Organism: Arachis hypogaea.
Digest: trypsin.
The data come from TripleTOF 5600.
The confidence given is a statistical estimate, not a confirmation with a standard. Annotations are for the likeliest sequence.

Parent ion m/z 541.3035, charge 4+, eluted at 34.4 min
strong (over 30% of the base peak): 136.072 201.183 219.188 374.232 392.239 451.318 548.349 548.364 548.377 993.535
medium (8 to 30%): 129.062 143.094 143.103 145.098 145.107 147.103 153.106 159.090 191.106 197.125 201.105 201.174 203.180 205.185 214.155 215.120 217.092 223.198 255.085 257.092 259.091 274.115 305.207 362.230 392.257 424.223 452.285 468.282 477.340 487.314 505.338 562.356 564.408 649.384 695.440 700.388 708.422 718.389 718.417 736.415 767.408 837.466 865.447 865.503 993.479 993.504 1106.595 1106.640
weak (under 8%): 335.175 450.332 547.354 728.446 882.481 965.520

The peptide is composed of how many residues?
15 residues long.

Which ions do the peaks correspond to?
451.32 y1 +K(+304.21)
548.38 y2 +P
695.44 y3 +F
392.24 b1 +(+304.21)-S
505.34 b2 +L
562.36 b3 +G
649.38 b4 +S
736.42 b5 +S
487.31 b2-H2O
718.42 b5-H2O
477.34 a2
708.42 a5

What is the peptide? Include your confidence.
(+304.21)-SLGSSQQIFSGAFPK(+304.21)
Estimated confidence: 99%
Lower-ranked matches: none